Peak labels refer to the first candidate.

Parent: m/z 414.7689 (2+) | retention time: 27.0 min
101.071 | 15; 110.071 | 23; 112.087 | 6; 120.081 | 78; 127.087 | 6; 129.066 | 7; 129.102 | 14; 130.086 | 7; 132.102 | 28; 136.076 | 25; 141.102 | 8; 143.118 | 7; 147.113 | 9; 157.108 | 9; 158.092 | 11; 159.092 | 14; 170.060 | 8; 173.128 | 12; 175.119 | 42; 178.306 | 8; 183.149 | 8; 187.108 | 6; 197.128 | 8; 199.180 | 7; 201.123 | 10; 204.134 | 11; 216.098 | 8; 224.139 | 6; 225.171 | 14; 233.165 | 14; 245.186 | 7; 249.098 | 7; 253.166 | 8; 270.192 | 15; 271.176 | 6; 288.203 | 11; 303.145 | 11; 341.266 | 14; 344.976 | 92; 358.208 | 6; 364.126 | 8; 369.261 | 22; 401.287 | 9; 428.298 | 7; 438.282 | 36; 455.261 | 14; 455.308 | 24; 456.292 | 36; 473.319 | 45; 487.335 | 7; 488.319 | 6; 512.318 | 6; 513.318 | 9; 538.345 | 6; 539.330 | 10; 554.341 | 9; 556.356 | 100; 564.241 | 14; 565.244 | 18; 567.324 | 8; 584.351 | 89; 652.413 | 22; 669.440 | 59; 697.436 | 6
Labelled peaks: 132.102 -> y1, 245.186 -> y2, 270.192 -> b2, 369.261 -> b3, 456.292 -> b4, 584.351 -> b5, 697.436 -> b6, 253.166 -> b2-NH3, 438.282 -> b4-H2O, 567.324 -> b5-NH3, 341.266 -> a3, 428.298 -> a4, 556.356 -> a5, 669.440 -> a6, 101.071 -> Q immonium, 112.087 -> R-NH3 immonium
Matches:
1. RIVSQLL - 95%
Modifications: none
Molecular formula: C37H69N11O10
Monoisotopic mass: 827.5229 Da
Precursor mass error: +0.4 ppm
Cleavages seen: 5 of 6
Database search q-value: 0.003
Observed mass: 827.523 Da
Termini: one end was not made by the enzyme

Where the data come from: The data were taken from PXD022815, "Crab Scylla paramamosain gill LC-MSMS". The sample comes from Scylla paramamosain. Peptides were generated by digestion with trypsin. Tandem mass spectra were obtained on Orbitrap Fusion Lumos by means of HCD fragmentation.